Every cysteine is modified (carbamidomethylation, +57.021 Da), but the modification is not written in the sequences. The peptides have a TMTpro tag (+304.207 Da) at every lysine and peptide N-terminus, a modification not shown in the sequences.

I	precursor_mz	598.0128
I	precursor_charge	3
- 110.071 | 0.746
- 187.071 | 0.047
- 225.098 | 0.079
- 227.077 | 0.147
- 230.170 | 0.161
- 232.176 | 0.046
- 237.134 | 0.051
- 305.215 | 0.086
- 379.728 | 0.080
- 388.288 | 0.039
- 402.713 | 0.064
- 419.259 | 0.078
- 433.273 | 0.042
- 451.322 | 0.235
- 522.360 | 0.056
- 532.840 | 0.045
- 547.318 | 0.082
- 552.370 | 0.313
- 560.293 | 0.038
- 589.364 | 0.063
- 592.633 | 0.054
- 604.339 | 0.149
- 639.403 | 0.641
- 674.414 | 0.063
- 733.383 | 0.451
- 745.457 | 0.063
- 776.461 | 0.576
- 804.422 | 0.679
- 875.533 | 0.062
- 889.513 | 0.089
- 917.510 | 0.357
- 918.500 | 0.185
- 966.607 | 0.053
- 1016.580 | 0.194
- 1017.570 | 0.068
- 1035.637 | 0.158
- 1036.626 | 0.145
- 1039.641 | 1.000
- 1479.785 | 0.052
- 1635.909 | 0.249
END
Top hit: NQGEALVHSTK (confident)
Calculated mass: 1791.0136 Da
Error: +1.7 ppm
Backbone bonds with an ion: 10 of 10
Neutral mass: 1791.017 Da
Residues the ladder does not order: none
Fragment matches: y1 451.322, y2 552.370, y3 639.403, y4 776.461, y5 875.533, b1 419.259, b2 547.318, b3 604.339, b4 733.383, b5 804.422, b6 917.510, b7 1016.580, y4-H2O^2 379.728, a6 889.513, internal-GE 187.071, internal-HS 225.098, internal-VH 237.134, immonium H 110.071, cleaved tag 305.215

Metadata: The sample was digested using trypsin. The spectra were recorded on Orbitrap Exploris 480. Where isotope peaks gave a fragment's charge, it was converted to its singly charged m/z.